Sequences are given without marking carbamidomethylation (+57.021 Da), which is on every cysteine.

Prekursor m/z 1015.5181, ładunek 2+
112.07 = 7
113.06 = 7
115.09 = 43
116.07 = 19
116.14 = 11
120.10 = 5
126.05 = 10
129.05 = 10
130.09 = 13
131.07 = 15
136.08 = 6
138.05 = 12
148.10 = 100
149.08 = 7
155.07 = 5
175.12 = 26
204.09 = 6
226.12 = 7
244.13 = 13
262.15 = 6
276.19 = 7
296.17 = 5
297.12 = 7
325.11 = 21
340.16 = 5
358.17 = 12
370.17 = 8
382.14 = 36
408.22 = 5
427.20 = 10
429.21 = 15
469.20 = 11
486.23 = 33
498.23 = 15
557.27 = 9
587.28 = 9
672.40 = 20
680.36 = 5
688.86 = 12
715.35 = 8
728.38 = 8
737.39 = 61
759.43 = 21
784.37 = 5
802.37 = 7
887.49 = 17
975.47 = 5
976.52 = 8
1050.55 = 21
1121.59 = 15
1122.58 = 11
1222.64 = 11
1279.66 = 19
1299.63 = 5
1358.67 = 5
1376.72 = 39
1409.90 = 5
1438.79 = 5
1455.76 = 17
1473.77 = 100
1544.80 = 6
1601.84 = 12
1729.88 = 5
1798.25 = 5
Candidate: [Dimethyl]-NTNAGAPPGTAYQSPLSLSR, probable
Modifications: dimethylation on the N-terminus; Calculated monoisotopic mass: 2029.0229 Da; Precursor error: -0.6 ppm; Bonds covered: 15 of 19; Protein: 2-oxoglutarate dehydrogenase complex component E1 (Ogdh, Q60597); Protein positions: 82-101; Taxon: Mus musculus; Observed mass: 2029.022 Da; Residues whose order the peaks leave open: N1-T2, P15-L18
What each peak is: y14+ at 1473.77; y14++ at 737.39; a1+ at 115.09; y13+ at 1376.72; b5+ at 486.23; y1+ at 175.12; y9+ at 1050.55; y7+ at 759.43; y6+ at 672.40; y12+ at 1279.66; y8+ at 887.49; y14-H2O+ at 1455.76; y10+ at 1121.59; b4+ at 429.21; b2+ at 244.13; b3+ at 358.17; y13++ at 688.86; y16+ at 1601.84; b5-NH3+ at 469.20; y11+ at 1222.64; b6+ at 557.27; int. PPGTAY at 587.28; y14-H2O++ at 728.38; b2-H2O+ at 226.12; y2+ at 262.15; y15+ at 1544.80; Imm-Y at 136.08; b3-H2O+ at 340.16; y13-NH3++ at 680.36

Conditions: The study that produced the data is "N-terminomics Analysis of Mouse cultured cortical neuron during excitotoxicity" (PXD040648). The sample was obtained from Mus musculus. Recorded for this sample: strain: C57BL/6; material: primary cortical neurons (embryonic, 7 days in vitro); medium: neurobasal medium with B27; extract: N-terminal peptide enrichment (TAILS); fraction: fraction 1. The proteins were cleaved with trypsin. Instrument used: LTQ Orbitrap. Fragmentation used: HCD.